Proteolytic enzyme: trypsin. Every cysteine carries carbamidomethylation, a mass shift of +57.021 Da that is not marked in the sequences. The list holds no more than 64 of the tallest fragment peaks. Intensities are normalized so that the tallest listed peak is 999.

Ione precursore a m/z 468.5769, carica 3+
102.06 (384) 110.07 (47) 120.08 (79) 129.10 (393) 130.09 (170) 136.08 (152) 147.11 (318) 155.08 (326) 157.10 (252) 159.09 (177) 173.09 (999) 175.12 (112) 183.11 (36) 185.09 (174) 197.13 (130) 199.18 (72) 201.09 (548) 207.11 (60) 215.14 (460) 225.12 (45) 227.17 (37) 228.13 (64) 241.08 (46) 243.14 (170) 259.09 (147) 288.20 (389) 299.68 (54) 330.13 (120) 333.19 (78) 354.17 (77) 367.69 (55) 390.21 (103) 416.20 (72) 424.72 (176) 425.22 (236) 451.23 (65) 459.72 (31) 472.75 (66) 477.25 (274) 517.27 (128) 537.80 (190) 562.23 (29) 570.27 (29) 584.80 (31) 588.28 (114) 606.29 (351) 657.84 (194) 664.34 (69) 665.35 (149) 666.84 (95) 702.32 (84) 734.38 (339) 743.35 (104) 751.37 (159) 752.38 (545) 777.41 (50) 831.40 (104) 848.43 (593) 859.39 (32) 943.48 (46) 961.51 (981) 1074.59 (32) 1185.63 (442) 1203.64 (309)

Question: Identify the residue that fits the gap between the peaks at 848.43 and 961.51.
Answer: The observed gap, 113.08, agrees with the residue mass of leucine or isoleucine (L/I), 113.08.

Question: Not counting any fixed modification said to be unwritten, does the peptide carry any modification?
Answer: No reportable modification.

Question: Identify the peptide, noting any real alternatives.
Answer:
1. AEEILNKESGWK (prob. 99%)

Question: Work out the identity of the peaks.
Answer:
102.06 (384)[immonium E] 110.07 (47)[?] 120.08 (79)[?] 129.10 (393)[y1-H2O] 130.09 (170)[y1-NH3] 136.08 (152)[?] 147.11 (318)[y1] 155.08 (326)[?] 157.10 (252)[?] 159.09 (177)[immonium W] 173.09 (999)[a2] 175.12 (112)[?] 183.11 (36)[?] 185.09 (174)[?] 197.13 (130)[?] 199.18 (72)[int IL-CO] 201.09 (548)[b2] 207.11 (60)[?] 215.14 (460)[int EI-CO] 225.12 (45)[int EI-H2O] 227.17 (37)[int IL] 228.13 (64)[int LN] 241.08 (46)[int EE-H2O] 243.14 (170)[int EI] 259.09 (147)[int EE] 288.20 (389)[?] 299.68 (54)[?] 330.13 (120)[b3] 333.19 (78)[y2] 354.17 (77)[?] 367.69 (55)[y6^2] 390.21 (103)[y3] 416.20 (72)[y7-NH3^2] 424.72 (176)[y7^2] 425.22 (236)[?] 451.23 (65)[?] 459.72 (31)[?] 472.75 (66)[y8-NH3^2] 477.25 (274)[y4] 517.27 (128)[?] 537.80 (190)[y9^2] 562.23 (29)[?] 570.27 (29)[?] 584.80 (31)[?] 588.28 (114)[y5-H2O] 606.29 (351)[y5] 657.84 (194)[y11-H2O^2] 664.34 (69)[?] 665.35 (149)[?] 666.84 (95)[y11^2] 702.32 (84)[?] 734.38 (339)[y6] 743.35 (104)[?] 751.37 (159)[?] 752.38 (545)[?] 777.41 (50)[?] 831.40 (104)[y7-NH3] 848.43 (593)[y7] 859.39 (32)[?] 943.48 (46)[?] 961.51 (981)[y8] 1074.59 (32)[y9] 1185.63 (442)[y10-H2O] 1203.64 (309)[y10]